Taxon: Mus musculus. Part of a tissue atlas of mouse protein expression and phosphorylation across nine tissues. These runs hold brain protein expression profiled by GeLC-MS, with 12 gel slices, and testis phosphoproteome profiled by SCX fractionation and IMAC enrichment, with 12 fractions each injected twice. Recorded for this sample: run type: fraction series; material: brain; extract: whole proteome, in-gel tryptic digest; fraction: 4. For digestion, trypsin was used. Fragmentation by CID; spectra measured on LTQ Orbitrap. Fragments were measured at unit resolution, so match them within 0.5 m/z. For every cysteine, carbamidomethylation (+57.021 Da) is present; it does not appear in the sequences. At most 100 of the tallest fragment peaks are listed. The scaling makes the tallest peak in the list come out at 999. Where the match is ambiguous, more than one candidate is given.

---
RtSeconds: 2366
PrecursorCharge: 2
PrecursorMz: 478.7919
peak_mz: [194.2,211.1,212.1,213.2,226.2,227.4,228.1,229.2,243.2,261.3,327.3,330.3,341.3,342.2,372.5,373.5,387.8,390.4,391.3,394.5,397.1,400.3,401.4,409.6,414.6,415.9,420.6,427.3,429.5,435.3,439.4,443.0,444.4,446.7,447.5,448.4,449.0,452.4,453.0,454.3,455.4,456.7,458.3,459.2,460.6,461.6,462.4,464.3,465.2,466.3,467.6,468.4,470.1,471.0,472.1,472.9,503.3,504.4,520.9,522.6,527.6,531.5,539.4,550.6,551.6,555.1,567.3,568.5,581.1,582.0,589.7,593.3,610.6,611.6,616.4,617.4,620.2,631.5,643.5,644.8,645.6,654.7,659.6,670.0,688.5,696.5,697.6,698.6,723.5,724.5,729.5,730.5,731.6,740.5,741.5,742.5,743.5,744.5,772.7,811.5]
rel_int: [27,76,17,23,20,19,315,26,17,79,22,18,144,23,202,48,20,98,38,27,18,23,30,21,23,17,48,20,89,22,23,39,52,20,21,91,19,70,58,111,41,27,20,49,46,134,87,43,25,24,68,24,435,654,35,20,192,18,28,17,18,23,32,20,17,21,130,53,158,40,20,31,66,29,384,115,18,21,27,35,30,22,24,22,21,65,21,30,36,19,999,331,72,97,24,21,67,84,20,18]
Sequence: VQILIENK
Conf.: very high
Other contenders: -
Elemental formula: C43H77N11O13
Calculated monoisotopic mass: 955.5702 Da
Error: -1.0 ppm
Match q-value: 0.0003
Observed mass: 955.569 Da
Order not fixed by the main ion series: N7-K8
Assigned peaks:
261.3,y2
390.4,y3
503.3,y4
616.4,y5
729.5,y6
429.5,y7^2+
228.1,b2
341.3,b3
454.3,b4
567.3,b5
696.5,b6
211.1,b2-NH3
470.1,prec-H2O^2+
455.4,b4 M+1
504.4,y4 M+1
568.5,b5 M+1
617.4,y5 M+1
697.6,b6 M+1
730.5,y6 M+1